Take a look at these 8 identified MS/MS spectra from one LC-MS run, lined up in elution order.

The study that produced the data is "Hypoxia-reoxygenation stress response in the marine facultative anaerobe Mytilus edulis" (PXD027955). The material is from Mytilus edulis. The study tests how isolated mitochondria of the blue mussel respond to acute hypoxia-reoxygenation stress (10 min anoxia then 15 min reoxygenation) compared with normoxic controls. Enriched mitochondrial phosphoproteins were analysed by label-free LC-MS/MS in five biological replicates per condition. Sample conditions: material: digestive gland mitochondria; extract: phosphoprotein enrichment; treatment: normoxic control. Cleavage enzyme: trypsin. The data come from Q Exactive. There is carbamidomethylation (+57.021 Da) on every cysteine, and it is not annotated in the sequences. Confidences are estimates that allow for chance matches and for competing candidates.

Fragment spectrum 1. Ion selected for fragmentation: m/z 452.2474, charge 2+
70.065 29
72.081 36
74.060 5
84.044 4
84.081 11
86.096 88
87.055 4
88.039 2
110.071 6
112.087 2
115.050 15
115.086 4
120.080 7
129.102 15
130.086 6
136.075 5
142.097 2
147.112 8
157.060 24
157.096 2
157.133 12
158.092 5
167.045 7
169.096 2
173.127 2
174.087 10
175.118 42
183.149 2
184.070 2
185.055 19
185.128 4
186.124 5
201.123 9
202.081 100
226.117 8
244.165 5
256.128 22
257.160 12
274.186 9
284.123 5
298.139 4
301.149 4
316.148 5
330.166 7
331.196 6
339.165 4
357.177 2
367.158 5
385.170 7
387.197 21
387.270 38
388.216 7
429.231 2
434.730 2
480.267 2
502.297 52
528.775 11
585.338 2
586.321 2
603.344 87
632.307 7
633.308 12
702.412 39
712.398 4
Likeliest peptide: SNVTDIVR
Match probability: 99%
Competing matches: none
Precursor error: -2.1 ppm | Intensity explained: 68% | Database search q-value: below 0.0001
Fragment ions: Imm-V = 72.081, Imm-T = 74.060, Imm-L/I = 86.096, Imm-N = 87.055, Imm-D = 88.039, Imm-R-NH3 = 112.087, y1-NH3 = 158.092, int(VT-CO) = 173.127, a2 = 174.087, y1 = 175.118, b2-H2O = 184.070, b2-NH3 = 185.055, int(VT) = 201.123, b2 = 202.081, y2-NH3 = 257.160, y2 = 274.186, b3-NH3 = 284.123, int(VTD-H2O) = 298.139, b3 = 301.149, int(VTD) = 316.148, int(TDI) = 330.166, b4-NH3 = 385.170, y3 = 387.270, int(VTDI) = 429.231, y4 = 502.297, y5-H2O = 585.338, y5-NH3 = 586.321, y5 = 603.344, y6 = 702.412

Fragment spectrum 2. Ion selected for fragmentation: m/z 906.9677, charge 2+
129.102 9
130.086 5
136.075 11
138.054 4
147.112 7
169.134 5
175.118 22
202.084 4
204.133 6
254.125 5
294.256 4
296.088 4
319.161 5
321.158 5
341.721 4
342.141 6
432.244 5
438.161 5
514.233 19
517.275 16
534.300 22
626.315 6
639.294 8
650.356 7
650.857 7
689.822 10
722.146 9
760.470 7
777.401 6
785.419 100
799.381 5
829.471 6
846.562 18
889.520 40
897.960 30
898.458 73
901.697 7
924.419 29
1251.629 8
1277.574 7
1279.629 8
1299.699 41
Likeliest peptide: QDNRPPTDEIIPVYR
Match probability: 90%
Competing matches: none
Precursor error: +2.3 ppm | Intensity explained: 74% | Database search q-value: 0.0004 | From protein: Golgi resident protein GCP60 (MEDL_14066, A0A8S3QX20) | Residues: 404-418
Fragment ions: Imm-Y = 136.075, y1 = 175.118, y2-NH3 = 321.158, b4 = 514.233, y4-NH3 = 517.275, y4 = 534.300, y11^2 = 650.356, y11^2+i = 650.857, y6 = 760.470, y13^2 = 785.419, y7 = 889.520, p-H2O^2 = 897.960, p-NH3^2 = 898.458, b8 = 924.419, a11 = 1251.629, b11 = 1279.629, y11 = 1299.699

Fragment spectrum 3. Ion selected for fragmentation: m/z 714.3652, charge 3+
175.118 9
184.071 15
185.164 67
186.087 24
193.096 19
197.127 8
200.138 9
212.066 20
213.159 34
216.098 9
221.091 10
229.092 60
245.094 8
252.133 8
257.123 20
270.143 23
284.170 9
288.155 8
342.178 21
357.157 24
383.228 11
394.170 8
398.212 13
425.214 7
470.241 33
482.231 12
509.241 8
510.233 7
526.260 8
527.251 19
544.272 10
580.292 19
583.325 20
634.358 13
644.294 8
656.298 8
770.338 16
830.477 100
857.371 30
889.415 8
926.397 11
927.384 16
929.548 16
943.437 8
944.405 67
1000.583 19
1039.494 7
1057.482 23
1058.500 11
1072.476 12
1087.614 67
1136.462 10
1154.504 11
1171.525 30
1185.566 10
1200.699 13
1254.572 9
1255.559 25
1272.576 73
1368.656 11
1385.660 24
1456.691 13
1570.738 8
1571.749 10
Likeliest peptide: LVTSVANAITNLSSNEENHK
Match probability: 99%
Competing matches: none
Precursor error: -1.1 ppm | Intensity explained: 49% | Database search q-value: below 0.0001
Fragment ions: a2 = 185.164, int(AN) = 186.087, b2 = 213.159, int(TN) = 216.098, int(ANA) = 257.123, int(VTS-H2O) = 270.143, y2 = 284.170, int(VTS) = 288.155, b4-H2O = 383.228, y3 = 398.212, y4-H2O = 509.241, y4-NH3 = 510.233, y4 = 527.251, y5 = 656.298, y6 = 770.338, y7 = 857.371, y8-H2O = 926.397, y8-NH3 = 927.384, y8 = 944.405, y9 = 1057.482, y10-NH3 = 1154.504, y10 = 1171.525, y11-H2O = 1254.572, y11-NH3 = 1255.559, y11 = 1272.576, y12 = 1385.660, y13 = 1456.691, y14 = 1570.738, y14+i = 1571.749

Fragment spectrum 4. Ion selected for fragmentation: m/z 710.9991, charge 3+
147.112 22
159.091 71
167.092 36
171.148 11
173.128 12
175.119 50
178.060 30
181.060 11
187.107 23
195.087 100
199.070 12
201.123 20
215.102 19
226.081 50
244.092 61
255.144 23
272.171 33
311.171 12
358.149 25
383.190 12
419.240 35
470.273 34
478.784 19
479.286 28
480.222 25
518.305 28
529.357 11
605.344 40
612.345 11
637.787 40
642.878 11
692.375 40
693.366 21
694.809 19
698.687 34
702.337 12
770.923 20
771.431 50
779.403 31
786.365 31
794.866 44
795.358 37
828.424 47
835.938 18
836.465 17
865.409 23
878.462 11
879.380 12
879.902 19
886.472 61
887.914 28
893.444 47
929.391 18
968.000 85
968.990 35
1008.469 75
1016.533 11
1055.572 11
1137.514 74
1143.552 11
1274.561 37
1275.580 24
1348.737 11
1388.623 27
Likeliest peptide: ENLWSLNHEDNSSSVFPR
Match probability: 99%
Competing matches: none
Precursor error: -0.6 ppm | Intensity explained: 48% | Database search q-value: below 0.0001
Fragment ions: Imm-W = 159.091, int(SL-CO) = 173.128, y1 = 175.119, int(SV) = 187.107, int(SL) = 201.123, b2-H2O = 226.081, b2 = 244.092, y2-NH3 = 255.144, y2 = 272.171, y3 = 419.240, y4 = 518.305, y5 = 605.344, y11^2 = 637.787, y6 = 692.375, y12^2 = 694.809, y7 = 779.403, y14-NH3^2 = 786.365, y14^2 = 794.866, y15^2 = 887.914, y8 = 893.444, y9 = 1008.469, y10 = 1137.514, y11 = 1274.561, y12 = 1388.623

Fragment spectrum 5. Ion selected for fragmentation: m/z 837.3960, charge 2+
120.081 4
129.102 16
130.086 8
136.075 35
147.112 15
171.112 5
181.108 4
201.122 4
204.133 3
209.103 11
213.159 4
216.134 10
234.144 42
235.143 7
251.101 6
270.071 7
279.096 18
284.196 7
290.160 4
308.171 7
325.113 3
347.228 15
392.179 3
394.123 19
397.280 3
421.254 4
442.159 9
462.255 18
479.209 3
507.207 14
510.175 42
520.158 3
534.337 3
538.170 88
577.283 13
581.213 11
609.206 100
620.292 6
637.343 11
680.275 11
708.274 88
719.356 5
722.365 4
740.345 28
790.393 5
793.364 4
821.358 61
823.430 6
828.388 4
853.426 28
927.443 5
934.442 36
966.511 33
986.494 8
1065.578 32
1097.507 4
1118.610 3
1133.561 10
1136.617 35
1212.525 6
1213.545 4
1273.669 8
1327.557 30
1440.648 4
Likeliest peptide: YDYVFYTGNTFVGK
Match probability: 90%
Competing matches: none
Precursor error: +0.1 ppm | Intensity explained: 14% | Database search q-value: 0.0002
Fragment ions: Imm-F = 120.081, y1-H2O = 129.102, y1-NH3 = 130.086, Imm-Y = 136.075, y1 = 147.112, y2 = 204.133, a2 = 251.101, b2 = 279.096, b3 = 442.159, y8 = 823.430, p-H2O^2 = 828.388, y9 = 986.494, y10 = 1133.561

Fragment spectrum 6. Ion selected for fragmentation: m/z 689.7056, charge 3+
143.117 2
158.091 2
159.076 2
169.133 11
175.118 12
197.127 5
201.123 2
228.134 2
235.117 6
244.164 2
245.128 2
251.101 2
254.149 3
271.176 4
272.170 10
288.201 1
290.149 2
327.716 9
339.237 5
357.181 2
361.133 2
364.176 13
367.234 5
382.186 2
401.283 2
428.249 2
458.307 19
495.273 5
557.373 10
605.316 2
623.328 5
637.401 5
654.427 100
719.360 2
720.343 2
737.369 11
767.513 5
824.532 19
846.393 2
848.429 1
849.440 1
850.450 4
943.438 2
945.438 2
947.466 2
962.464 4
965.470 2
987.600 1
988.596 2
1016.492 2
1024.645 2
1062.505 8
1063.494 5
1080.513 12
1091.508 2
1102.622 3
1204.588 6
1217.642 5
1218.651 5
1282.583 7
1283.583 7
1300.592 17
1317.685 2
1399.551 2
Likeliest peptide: HPFLQNIDDYGIPVGLLR
Match probability: 99%
Competing matches: none
Precursor error: +0.0 ppm | Intensity explained: 84% | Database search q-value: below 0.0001 | From protein: NAD(P)H oxidoreductase RTN4IP1, mitochondrial (MEDL_58556, A0A8S3UJP3) | Residues: 320-337
Fragment ions: y1-NH3 = 158.091, int(PV-CO) = 169.133, y1 = 175.118, int(PV) = 197.127, int(NI) = 228.134, b2 = 235.117, int(PF) = 245.128, int(PVG) = 254.149, y2-NH3 = 271.176, y2 = 288.201, y6^2 = 327.716, b3-H2O = 364.176, int(GIPV) = 367.234, b3 = 382.186, y3 = 401.283, y4 = 458.307, b4 = 495.273, y5 = 557.373, b5-H2O = 605.316, b5 = 623.328, y6-NH3 = 637.401, y6 = 654.427, b6-H2O = 719.360, b6-NH3 = 720.343, b6 = 737.369, y7 = 767.513, y8 = 824.532, b7 = 850.450, b8-H2O = 947.466, b8 = 965.470, y9 = 987.600, b9-H2O = 1062.505, b9 = 1080.513, y10 = 1102.622, y11 = 1217.642, y11+i = 1218.651, b11-H2O = 1282.583, b11-H2O+i = 1283.583, b11 = 1300.592

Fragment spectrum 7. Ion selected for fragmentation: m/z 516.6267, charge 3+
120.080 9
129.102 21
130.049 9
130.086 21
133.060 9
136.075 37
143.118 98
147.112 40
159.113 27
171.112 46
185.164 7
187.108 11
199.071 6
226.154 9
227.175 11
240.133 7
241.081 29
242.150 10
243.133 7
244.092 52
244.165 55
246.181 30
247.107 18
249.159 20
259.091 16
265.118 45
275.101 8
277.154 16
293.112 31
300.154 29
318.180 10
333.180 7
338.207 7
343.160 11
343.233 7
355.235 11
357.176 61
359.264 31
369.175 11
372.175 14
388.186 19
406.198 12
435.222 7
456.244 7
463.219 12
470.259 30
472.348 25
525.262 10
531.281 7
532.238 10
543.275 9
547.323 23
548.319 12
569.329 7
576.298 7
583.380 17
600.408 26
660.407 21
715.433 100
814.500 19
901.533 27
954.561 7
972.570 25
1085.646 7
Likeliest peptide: GLEYLASVDQLLVK
Match probability: 99%
Competing matches: none
Precursor error: -1.5 ppm | Intensity explained: 76% | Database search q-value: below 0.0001 | From protein: Phospholipid scramblase (MEDL_49579, A0A8S3U0V9) | Residues: 45-58
Fragment ions: y1-H2O = 129.102, y1-NH3 = 130.086, Imm-Y = 136.075, a2 = 143.118, y1 = 147.112, int(SV-CO) = 159.113, b2 = 171.112, int(SV) = 187.108, int(LL) = 227.175, int(QL) = 242.150, int(LE) = 243.133, int(DQ) = 244.092, y2 = 246.181, int(YL-CO) = 249.159, int(EY-CO) = 265.118, int(EY-H2O) = 275.101, int(YL) = 277.154, int(EY) = 293.112, b3 = 300.154, int(VDQ) = 343.160, int(QLL) = 355.235, int(DQL) = 357.176, y3 = 359.264, int(LEY-H2O) = 388.186, int(LEY) = 406.198, a4 = 435.222, int(VDQL) = 456.244, b4 = 463.219, int(DQLL) = 470.259, y4 = 472.348, b5 = 576.298, y5-NH3 = 583.380, y5 = 600.408, y6 = 715.433, y7 = 814.500, y8 = 901.533, y9-H2O = 954.561, y9 = 972.570, y10 = 1085.646

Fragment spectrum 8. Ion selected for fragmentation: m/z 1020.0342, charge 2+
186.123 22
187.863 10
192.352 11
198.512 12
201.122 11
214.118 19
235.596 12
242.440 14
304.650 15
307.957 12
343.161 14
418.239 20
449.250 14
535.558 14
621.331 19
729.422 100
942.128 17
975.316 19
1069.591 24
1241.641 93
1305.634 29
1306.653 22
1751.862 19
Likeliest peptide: NVIFFLGDGM[Oxidation]SIPTITAAR
Match probability: 90%
Competing matches: none
Precursor error: -0.9 ppm | Intensity explained: 63% | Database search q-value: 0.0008 | From protein: alkaline phosphatase (MEDL_55813, A0A8S3UCU8) | Residues: 53-71
Fragment ions: a2 = 186.123, b2 = 214.118, int(LGDG) = 343.161, y4 = 418.239, b5 = 621.331, y7 = 729.422, y11-CH4SO = 1069.591, y13-CH4SO = 1241.641, y13 = 1305.634